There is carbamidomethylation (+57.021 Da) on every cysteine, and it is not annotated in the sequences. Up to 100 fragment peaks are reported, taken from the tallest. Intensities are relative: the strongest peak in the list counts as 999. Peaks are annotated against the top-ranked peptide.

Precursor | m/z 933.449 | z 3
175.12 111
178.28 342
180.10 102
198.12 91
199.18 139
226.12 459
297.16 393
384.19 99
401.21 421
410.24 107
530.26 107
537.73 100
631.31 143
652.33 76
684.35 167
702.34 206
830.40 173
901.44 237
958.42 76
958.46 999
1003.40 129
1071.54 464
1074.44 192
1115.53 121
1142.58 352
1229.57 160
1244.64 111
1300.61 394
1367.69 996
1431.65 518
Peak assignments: 175.12 y1 +R, 401.21 y3 +PE, 530.26 y4 +E, 631.31 y5 +T, 702.34 y6 +A, 830.40 y7 +Q, 901.44 y8 +A, 958.46 y9 +G, 1071.54 y10 +L, 1142.58 y11 +A, 1367.69 y13 +PQ, 684.35 y13²⁺, 1115.53 b11, 1229.57 b12 +N, 1300.61 b13 +A, 1431.65 b14 +M, 384.19 y3-NH3, 199.18 a2, 198.12 PQ-CO internal, 226.12 PQ internal, 297.16 PQA internal, 410.24 PQAL internal
Call: LLGSFNHGSMANAMPQALGAQATEPER
How sure: confident, 99%
Lower-ranked matches: none
Formula: C118H188N36O39S2
Calculated monoisotopic mass: 2797.3276 Da
Bond coverage: 14 of 26
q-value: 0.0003
Neutral mass: 2797.325 Da
Residues the ladder does not order: L1-A11, P15-Q16, P25-E26

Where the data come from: Source species: Escherichia coli. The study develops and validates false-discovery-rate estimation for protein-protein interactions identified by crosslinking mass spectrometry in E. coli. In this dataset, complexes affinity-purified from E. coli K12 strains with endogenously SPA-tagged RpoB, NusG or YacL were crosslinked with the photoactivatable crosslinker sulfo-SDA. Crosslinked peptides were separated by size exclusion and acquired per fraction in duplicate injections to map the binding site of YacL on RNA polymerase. The sample: run type: fraction series; strain: K12; material: affinity pull-down eluate from cell lysate; genotype: SPA-tagged nusG; treatment: anti-FLAG pull-down, bait NusG; extract: sulfo-SDA crosslinked tryptic peptides, peptide size exclusion fraction; fraction: SEC fraction 08. Proteolytic enzyme: trypsin. The instrument used was Orbitrap Fusion Lumos.